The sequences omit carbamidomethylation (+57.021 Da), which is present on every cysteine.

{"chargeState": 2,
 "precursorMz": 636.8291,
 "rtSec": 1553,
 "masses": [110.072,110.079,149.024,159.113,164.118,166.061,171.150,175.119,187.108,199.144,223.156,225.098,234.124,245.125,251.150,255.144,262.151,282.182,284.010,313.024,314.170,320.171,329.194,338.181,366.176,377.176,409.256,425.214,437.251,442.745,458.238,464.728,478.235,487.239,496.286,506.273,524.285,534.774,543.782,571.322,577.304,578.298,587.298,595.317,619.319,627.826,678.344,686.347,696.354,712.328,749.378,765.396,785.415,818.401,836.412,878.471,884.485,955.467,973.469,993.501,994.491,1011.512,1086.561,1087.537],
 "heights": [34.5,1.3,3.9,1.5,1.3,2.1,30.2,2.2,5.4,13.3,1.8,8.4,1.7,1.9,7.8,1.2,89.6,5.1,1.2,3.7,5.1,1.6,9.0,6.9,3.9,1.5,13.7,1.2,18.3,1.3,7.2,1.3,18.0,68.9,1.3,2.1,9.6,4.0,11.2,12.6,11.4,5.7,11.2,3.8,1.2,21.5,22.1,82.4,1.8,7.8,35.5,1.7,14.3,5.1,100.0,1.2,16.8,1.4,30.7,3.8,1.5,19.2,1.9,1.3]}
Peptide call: VSIHSATSLDSR
Estimated confidence: confident, 99%
Also possible: none in contention
PTMs: none
Error: -2.6 ppm
Share of listed intensity explained: 71%
Source protein: Mevalonate kinase (MVK, Q03426)
Position in protein: 377-388
Order taken from the database: T7-L9
Explained peaks: y(1) +R (175.119), y(2) +S (262.151), y(3) +D (377.176), y(6) +TSL (678.344), y(7) +A (749.378), y(8) +S (836.412), y(9) +H (973.469), y(9)^2+ (487.239), y(10) +I (1086.561), y(10)^2+ (543.782), y(11)^2+ +S (587.298), b(2) +VS (187.108), b(4) +IH (437.251), b(5) +S (524.285), b(6) +A (595.317), b(10) (1011.512), y(2)-17 (245.125), y(8)-18 (818.401), y(9)-18 (955.467), y(9)-18^2+ (478.235), y(10)-18^2+ (534.774), y(11)-18^2+ (578.298), b(3)-18 (282.182), b(5)-18 (506.273), b(8)-18 (765.396), b(9)-18 (878.471), b(10)-18 (993.501), a(2) (159.113), a(4) (409.256), a(5) (496.286), precursor-18^2+ (627.826), int. IH-28 (223.156), int. HS (225.098), int. IH (251.150), int. SIH-18 (320.171), int. SIH (338.181), int. SIHS (425.214), imm H (110.072)

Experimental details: The biological source of the sample is Homo sapiens. Fragmentation by HCD.